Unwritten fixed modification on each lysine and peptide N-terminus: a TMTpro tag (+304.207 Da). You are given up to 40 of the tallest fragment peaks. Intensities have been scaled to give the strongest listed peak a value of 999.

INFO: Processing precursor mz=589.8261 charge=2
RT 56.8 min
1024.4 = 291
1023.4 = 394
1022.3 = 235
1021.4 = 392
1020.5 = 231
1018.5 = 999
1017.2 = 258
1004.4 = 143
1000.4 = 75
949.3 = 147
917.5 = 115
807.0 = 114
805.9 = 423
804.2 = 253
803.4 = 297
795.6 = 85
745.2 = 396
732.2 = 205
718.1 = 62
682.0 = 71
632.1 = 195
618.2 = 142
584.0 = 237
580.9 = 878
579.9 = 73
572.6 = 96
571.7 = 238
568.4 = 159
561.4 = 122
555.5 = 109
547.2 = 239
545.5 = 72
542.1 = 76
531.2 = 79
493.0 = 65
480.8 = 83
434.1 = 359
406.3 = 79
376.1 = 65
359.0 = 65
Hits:
#1 EIANANSR (confidence 99%)
Mods: only the fixed ones
Molecular formula: C42[13C]7H84N14[15N]2O17
Calculated mass: 1177.6376 Da
Precursor error: +0.0 ppm
Explained intensity: 37%
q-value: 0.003
Source protein: Large ribosomal subunit protein eL19 (RPL19, P84098)
Organism: Homo sapiens
Measured neutral mass: 1177.638 Da
Residues the ladder does not order: none
Peak labels: 376.1 -> y3, 632.1 -> y6, 745.2 -> y7, 434.1 -> b1, 547.2 -> b2, 618.2 -> b3, 732.2 -> b4, 803.4 -> b5, 917.5 -> b6, 1004.4 -> b7, 359.0 -> y3-NH3, 406.3 -> a1, 580.9 -> prec-H2O++

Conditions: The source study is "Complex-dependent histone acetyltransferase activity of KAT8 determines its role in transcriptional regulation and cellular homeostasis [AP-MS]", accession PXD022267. Organism(s): Homo sapiens. Proteins were digested with trypsin. Instrument: Orbitrap Fusion Lumos, CID. Expect fragment mass errors of up to 0.5 m/z.